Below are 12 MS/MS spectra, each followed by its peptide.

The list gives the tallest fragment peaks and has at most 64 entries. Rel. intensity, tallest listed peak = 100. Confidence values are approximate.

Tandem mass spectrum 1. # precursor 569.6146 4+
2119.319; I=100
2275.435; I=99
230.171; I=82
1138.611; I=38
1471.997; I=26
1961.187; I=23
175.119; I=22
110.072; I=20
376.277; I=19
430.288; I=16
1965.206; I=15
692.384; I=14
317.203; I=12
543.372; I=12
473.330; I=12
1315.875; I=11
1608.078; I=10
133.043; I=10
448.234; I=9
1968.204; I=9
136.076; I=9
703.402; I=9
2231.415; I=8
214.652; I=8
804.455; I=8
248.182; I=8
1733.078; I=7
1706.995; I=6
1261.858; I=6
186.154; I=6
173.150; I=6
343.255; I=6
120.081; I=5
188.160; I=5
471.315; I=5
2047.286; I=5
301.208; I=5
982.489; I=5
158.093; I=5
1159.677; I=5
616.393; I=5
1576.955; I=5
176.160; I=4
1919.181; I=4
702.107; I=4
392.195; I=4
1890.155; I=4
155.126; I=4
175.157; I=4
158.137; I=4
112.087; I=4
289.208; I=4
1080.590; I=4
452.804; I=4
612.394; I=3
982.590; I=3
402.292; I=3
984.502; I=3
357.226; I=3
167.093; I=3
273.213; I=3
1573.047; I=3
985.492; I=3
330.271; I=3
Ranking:
1. [TMT6plex]-SLLC[Carbamidomethyl]TPIK[TMT6plex]NGK[TMT6plex]K[TMT6plex] (confidence 99%)
Error: +1.1 ppm | Protein's organism: Homo sapiens
Ions assigned:
133.043 C(cam) immonium
230.171 whole tag
289.208 a(1)
317.203 b(1)
376.277 y(1)
402.292 a(2)
430.288 b(2)
452.804 y(4)^2+
543.372 b(3)
703.402 b(4)
804.455 b(5)
1261.858 y(5)
1471.997 y(7)
1573.047 y(8)
1733.078 y(9)
2275.435 prec

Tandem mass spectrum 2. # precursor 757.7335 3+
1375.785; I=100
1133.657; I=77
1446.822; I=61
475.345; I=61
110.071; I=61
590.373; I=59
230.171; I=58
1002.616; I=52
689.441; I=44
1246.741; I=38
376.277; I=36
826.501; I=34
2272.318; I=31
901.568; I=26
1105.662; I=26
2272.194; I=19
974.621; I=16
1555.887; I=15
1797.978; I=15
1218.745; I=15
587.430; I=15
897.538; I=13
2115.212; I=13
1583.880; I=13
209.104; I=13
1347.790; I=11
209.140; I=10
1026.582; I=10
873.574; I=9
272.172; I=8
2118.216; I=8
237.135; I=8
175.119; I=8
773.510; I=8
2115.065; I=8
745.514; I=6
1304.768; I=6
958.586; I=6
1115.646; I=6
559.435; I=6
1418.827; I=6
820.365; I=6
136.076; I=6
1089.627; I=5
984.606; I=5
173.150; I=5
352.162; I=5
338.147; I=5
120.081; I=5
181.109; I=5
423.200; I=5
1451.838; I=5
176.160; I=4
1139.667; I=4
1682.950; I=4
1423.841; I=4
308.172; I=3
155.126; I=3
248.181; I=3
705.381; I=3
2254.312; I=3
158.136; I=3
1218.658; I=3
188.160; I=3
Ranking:
1. [TMT6plex]-TC[Carbamidomethyl]TLLEK[TMT6plex]FPETTGC[Carbamidomethyl]R (confidence 90%)
Error: -0.8 ppm | Protein's organism: Homo sapiens
Ions assigned:
120.081 F immonium
175.119 y(1)
230.171 whole tag
705.381 b(4)
820.365 y(7)
1304.768 b(7)
1423.841 a(8)
1451.838 b(8)

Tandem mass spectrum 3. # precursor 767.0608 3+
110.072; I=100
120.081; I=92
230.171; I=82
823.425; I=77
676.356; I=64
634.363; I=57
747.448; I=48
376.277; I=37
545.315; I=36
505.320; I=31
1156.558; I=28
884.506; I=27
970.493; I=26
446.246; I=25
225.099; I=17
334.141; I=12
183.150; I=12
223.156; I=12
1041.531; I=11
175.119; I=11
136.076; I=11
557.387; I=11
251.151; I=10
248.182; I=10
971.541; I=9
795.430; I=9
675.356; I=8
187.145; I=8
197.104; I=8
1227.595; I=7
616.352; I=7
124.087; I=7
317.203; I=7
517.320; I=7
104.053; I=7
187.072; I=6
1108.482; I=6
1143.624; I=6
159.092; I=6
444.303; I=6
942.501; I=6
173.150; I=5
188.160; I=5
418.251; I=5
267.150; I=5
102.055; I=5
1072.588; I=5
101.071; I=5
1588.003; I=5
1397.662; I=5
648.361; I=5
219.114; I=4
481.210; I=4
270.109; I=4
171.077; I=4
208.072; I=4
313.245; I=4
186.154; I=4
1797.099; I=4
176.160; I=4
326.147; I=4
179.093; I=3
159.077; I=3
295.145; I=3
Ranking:
1. [TMT6plex]-SEVMFFADATSHLEEK[TMT6plex] (confidence 99%)
Error: -0.1 ppm | Protein's organism: Homo sapiens
Ions assigned:
102.055 E immonium
104.053 M immonium
110.072 H immonium
120.081 F immonium
159.077 internal-AD-28
187.072 internal-AD
197.104 internal-SH-28
219.114 internal-FA
223.156 internal-HL-28
225.099 internal-SH
230.171 whole tag
251.151 internal-HL
267.150 internal-FF-28
295.145 internal-FF
317.203 b(1)
326.147 internal-TSH
334.141 internal-FAD
376.277 y(1)
418.251 a(2)
446.246 b(2)
481.210 internal-FFAD
505.320 y(2)
517.320 a(3)
545.315 b(3)
616.352 y(3)-18
634.363 y(3)
648.361 a(4)
676.356 b(4)
747.448 y(4)
795.430 a(5)
823.425 b(5)
884.506 y(5)
942.501 a(6)
970.493 b(6)
971.541 y(6)
1041.531 b(7)
1072.588 y(7)
1143.624 y(8)
1156.558 b(8)
1227.595 b(9)
1397.662 b(11)-18

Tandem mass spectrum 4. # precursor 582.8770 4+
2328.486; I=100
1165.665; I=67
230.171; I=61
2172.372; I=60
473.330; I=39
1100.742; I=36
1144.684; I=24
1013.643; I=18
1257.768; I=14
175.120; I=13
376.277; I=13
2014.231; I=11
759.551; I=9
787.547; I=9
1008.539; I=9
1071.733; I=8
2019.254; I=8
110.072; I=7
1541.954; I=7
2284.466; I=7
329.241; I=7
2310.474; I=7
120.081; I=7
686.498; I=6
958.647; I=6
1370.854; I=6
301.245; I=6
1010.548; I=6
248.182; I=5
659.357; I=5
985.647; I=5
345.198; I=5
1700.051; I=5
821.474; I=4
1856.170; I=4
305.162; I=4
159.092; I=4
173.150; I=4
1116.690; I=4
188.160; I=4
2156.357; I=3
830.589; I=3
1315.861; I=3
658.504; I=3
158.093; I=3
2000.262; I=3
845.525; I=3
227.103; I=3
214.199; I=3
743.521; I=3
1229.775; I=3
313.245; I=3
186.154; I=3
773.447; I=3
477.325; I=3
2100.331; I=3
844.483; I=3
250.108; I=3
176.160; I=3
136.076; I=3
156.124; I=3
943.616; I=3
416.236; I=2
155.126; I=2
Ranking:
1. [TMT6plex]-VK[TMT6plex]TPEMIIQK[TMT6plex]PK[TMT6plex] (confidence 99%)
Error: +0.1 ppm | Protein's organism: Homo sapiens
Ions assigned:
230.171 whole tag
301.245 a(1)
329.241 b(1)
376.277 y(1)
473.330 y(2)
658.504 a(2)
686.498 b(2)
759.551 a(3)
787.547 b(3)
830.589 y(3)
958.647 y(4)
985.647 a(5)
1013.643 b(5)
1071.733 y(5)
1116.690 a(6)
1144.684 b(6)
1229.775 a(7)
1257.768 b(7)
1315.861 y(7)
1370.854 b(8)
1541.954 y(9)
1856.170 b(10)
2000.262 y(11)
2328.486 prec

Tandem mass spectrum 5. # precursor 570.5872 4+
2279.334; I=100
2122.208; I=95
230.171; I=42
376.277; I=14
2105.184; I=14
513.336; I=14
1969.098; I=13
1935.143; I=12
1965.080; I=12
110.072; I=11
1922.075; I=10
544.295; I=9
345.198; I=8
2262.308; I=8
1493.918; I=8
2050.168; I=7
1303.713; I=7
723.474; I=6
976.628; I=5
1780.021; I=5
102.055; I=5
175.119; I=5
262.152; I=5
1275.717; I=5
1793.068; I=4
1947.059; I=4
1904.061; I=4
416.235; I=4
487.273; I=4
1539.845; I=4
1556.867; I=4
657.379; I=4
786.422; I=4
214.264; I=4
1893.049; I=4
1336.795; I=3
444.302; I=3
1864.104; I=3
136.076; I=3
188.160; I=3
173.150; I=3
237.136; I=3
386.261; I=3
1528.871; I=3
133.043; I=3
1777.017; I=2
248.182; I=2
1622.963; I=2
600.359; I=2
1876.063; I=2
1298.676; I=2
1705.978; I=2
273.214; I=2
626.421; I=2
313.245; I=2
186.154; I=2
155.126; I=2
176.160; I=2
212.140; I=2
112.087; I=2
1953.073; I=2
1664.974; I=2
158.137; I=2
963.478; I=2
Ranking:
1. [TMT6plex]-DAAGLEC[Carbamidomethyl]K[TMT6plex]PRPLHK[TMT6plex] (confidence 99%)
Error: +0.4 ppm | Protein's organism: Homo sapiens
Ions assigned:
102.055 E immonium
110.072 H immonium
112.087 R-17 immonium
133.043 C(cam) immonium
230.171 whole tag
345.198 b(1)
376.277 y(1)
416.235 b(2)
487.273 b(3)
513.336 y(2)
544.295 b(4)
626.421 y(3)
657.379 b(5)
723.474 y(4)
786.422 b(6)
976.628 y(6)
1275.717 a(8)
1303.713 b(8)
1493.918 y(8)
1528.871 a(10)
1539.845 b(10)-17
1556.867 b(10)
1622.963 y(9)
1793.068 y(11)
1864.104 y(12)
1876.063 a(13)
1904.061 b(13)
1935.143 y(13)
2279.334 prec

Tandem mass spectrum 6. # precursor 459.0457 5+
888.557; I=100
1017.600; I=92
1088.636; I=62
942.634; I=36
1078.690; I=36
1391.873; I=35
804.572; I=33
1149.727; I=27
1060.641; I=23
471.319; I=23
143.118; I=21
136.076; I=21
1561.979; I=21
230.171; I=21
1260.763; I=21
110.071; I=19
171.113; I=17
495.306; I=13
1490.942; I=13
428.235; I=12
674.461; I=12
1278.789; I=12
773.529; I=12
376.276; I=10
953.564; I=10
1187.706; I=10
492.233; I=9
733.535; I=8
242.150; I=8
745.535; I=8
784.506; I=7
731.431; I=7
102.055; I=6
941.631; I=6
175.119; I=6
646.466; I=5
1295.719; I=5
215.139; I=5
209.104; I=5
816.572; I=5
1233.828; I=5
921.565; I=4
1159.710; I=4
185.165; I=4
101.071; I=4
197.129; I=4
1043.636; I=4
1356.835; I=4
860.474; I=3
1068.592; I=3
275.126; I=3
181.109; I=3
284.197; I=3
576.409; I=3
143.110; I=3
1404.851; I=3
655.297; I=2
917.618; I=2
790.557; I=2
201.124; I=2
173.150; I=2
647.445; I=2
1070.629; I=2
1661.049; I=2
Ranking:
1. [TMT6plex]-M[Oxidation]DYVEINIDHK[TMT6plex]FHR (confidence 90%)
Error: -0.6 ppm | Protein's organism: Homo sapiens
Ions assigned:
102.055 E immonium
110.071 H immonium
136.076 Y immonium
175.119 y(1)
230.171 whole tag
428.235 b(2)-64
492.233 b(2)
655.297 b(3)
953.564 y(5)
1068.592 y(6)
1295.719 y(8)

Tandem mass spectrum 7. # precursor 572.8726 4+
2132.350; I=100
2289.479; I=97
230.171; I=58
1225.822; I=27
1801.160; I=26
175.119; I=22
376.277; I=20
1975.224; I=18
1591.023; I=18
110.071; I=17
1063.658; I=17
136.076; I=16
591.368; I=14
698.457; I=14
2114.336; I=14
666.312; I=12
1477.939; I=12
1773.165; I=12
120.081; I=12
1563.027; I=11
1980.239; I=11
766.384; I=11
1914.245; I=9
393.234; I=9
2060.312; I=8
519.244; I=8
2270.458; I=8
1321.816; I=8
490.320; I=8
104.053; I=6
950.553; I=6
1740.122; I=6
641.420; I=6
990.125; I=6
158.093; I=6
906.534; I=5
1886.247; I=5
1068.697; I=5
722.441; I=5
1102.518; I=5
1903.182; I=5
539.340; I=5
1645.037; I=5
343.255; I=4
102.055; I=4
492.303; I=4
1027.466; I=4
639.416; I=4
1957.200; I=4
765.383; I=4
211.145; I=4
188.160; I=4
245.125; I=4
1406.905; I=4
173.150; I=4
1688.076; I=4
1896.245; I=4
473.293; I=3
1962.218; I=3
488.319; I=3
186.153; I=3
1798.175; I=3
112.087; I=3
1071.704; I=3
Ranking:
1. [TMT6plex]-YVVK[TMT6plex]DGK[TMT6plex]LPLLLSR (confidence 99%)
Error: +0.6 ppm | Protein's organism: Homo sapiens
Ions assigned:
112.087 R-17 immonium
136.076 Y immonium
158.093 y(1)-17
175.119 y(1)
230.171 whole tag
245.125 y(2)-17
393.234 b(1)
488.319 y(4)
492.303 b(2)
591.368 b(3)
698.457 y(6)
1063.658 b(5)
1225.822 y(9)
1477.939 b(7)
1563.027 a(8)
1591.023 b(8)
1688.076 b(9)
1773.165 a(10)
1801.160 b(10)
1886.247 a(11)
1896.245 y(13)
1914.245 b(11)

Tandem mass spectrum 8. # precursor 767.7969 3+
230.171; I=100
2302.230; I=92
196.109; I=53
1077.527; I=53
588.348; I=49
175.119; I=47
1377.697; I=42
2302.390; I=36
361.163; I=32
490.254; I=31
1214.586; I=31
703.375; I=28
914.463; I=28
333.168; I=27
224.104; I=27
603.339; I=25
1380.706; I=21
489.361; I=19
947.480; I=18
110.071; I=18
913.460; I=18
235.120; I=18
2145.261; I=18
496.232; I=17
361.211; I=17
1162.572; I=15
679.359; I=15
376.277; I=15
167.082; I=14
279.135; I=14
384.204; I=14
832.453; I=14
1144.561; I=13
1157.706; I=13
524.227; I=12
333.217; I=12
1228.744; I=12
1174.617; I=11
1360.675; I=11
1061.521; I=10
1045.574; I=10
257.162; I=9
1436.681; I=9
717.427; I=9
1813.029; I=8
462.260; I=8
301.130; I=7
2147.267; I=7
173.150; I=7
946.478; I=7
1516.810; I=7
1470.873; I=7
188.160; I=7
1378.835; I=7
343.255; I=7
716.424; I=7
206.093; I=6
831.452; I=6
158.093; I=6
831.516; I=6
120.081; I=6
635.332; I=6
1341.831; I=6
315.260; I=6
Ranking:
1. [TMT6plex]-LSQNK[TMT6plex]QALEGLGDLK[TMT6plex] (confidence 90%)
Error: +0.7 ppm
Ions assigned:
230.171 whole tag
315.260 a(1)
343.255 b(1)
376.277 y(1)
489.361 y(2)
831.516 y(6)
1157.706 b(6)
1228.744 b(7)
1341.831 b(8)
1470.873 b(9)
1813.029 b(13)

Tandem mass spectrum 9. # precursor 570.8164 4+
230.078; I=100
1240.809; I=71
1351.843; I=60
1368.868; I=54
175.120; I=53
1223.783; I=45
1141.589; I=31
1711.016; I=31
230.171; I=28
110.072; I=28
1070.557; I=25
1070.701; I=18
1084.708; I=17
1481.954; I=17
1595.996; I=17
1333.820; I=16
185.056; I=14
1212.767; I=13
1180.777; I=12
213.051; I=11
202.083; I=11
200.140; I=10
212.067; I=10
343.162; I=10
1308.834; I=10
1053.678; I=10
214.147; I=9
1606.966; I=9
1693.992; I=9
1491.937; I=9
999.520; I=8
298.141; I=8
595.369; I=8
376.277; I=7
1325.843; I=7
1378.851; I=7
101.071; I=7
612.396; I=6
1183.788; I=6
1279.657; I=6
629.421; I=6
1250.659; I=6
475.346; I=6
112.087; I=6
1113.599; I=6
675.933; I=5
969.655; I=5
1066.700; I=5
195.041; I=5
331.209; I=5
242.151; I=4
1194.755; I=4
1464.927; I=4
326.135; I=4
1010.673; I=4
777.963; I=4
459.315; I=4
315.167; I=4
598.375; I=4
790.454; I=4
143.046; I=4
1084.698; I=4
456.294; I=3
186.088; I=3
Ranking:
1. [TMT6plex]-RNEQNGAAAHVIAEDVK[TMT6plex] (confidence 90%)
Error: -1.0 ppm | Protein's organism: Homo sapiens
Ions assigned:
101.071 Q immonium
110.072 H immonium
112.087 R-17 immonium
230.171 whole tag
242.151 b(2)-17^2+
376.277 y(1)
475.346 y(2)
790.454 y(5)
999.520 b(7)
1070.557 b(8)
1113.599 a(9)
1141.589 b(9)

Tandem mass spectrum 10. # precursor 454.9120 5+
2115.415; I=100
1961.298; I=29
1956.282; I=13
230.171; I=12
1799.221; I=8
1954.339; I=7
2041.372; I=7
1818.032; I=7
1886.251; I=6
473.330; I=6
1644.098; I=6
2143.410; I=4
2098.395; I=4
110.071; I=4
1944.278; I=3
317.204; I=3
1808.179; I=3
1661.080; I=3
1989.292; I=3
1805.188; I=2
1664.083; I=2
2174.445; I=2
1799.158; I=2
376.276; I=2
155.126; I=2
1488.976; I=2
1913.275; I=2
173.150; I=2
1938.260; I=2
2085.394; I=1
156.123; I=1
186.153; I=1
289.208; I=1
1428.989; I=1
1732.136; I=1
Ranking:
1. [TMT6plex]-SPAK[TMT6plex]AK[TMT6plex]AVK[TMT6plex]PK[TMT6plex] (confidence 90%)
Error: +0.5 ppm
Ions assigned:
230.171 whole tag
289.208 a(1)
317.204 b(1)
376.276 y(1)
473.330 y(2)
1428.989 y(7)
1954.339 y(10)

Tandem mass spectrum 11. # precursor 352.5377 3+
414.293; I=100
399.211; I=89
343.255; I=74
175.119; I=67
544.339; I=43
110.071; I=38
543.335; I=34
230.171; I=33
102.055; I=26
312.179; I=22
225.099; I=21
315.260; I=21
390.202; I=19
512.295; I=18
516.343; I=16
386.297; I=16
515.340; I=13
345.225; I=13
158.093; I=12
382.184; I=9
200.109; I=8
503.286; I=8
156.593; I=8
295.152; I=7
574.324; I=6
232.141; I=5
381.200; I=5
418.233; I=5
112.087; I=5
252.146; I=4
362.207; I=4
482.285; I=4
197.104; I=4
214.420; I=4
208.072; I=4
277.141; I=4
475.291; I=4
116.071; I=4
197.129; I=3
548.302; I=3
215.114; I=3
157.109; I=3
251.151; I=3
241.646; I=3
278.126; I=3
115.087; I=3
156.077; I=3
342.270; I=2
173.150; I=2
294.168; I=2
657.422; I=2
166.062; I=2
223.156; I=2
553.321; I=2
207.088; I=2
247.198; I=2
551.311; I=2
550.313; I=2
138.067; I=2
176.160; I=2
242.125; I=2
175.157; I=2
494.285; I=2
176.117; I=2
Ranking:
1. [TMT6plex]-C[Carbamidomethyl]LAHLGR (confidence 99%)
Error: +0.4 ppm
Ions assigned:
110.071 H immonium
112.087 R-17 immonium
157.109 y(1)-18
158.093 y(1)-17
175.119 y(1)
215.114 y(2)-17
230.171 whole tag
232.141 y(2)
241.646 y(4)^2+
345.225 y(3)
362.207 a(1)
390.202 b(1)
475.291 a(2)
482.285 y(4)
503.286 b(2)
553.321 y(5)
574.324 b(3)

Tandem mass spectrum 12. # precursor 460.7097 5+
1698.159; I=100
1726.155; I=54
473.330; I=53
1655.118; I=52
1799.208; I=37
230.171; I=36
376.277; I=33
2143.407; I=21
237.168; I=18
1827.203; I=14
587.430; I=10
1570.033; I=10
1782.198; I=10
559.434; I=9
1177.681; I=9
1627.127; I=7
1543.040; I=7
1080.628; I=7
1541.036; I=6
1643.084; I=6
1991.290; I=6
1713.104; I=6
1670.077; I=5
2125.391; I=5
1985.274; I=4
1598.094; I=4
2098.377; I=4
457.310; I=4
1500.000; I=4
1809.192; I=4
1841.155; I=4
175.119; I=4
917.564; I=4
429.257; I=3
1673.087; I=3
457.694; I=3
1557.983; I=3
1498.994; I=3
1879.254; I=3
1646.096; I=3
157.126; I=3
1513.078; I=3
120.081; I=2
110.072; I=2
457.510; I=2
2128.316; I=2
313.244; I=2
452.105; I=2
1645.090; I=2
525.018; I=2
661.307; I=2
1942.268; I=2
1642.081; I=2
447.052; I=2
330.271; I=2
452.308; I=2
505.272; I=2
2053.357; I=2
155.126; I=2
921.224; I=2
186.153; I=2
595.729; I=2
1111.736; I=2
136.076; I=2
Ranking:
1. [TMT6plex]-K[TMT6plex]PK[TMT6plex]K[TMT6plex]AAGGATPK[TMT6plex] (confidence 99%)
Error: -0.2 ppm | Protein's organism: Homo sapiens
Ions assigned:
230.171 whole tag
237.168 y(2)^2+
376.277 y(1)
457.310 prec-17^5+
457.510 prec-17^5+ isotope
473.330 y(2)
559.434 a(1)
587.430 b(1)
1598.094 b(7)
1627.127 a(8)
1655.118 b(8)
1698.159 a(9)
1713.104 y(11)
1726.155 b(9)
1799.208 a(10)
1809.192 b(10)-18
1827.203 b(10)

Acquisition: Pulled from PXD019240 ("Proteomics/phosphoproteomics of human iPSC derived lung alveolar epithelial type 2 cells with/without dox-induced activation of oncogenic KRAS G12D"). The specimen is from Homo sapiens. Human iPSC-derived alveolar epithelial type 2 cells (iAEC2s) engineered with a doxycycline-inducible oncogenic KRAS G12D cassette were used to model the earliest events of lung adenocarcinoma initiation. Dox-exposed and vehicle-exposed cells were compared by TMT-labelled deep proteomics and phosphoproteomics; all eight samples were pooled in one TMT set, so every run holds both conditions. Proteins were digested with trypsin. Note that the instrument was Q Exactive HF-X. Fragment m/z values are singly charged equivalents where a charge could be assigned, and as recorded otherwise.